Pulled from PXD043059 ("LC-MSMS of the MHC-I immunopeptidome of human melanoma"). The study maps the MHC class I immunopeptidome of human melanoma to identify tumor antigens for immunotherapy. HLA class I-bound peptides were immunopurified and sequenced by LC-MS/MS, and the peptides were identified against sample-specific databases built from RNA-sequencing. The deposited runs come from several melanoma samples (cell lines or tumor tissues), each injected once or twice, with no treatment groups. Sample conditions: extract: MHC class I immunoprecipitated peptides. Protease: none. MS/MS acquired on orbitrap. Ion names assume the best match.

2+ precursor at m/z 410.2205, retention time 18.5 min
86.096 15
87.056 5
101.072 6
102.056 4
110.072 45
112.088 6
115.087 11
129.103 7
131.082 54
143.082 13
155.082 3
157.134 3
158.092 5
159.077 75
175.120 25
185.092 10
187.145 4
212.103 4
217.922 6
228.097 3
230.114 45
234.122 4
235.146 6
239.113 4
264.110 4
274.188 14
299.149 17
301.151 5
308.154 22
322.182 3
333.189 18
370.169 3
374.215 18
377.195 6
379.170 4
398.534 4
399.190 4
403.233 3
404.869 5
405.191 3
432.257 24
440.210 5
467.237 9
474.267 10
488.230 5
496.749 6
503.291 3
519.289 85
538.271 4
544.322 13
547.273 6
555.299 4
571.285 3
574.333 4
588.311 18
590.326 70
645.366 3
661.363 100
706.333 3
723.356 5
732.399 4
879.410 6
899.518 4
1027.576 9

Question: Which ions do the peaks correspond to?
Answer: 175.12 y1 +R | 333.19 y3 +AS | 432.26 y4 +V | 519.29 y5 +S | 590.33 y6 +A | 661.36 y7 +A | 732.40 y8 +A | 159.08 b2 +SA | 230.11 b3 +A | 301.15 b4 +A | 158.09 y1-NH3 | 322.18 y7-H2O^2 | 212.10 b3-H2O | 370.17 b5-H2O | 131.08 a2 | 115.09 internal AA-CO | 143.08 internal AA | 112.09 imm. R-NH3

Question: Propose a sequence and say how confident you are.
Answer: SAAASVASR (confidence 99%)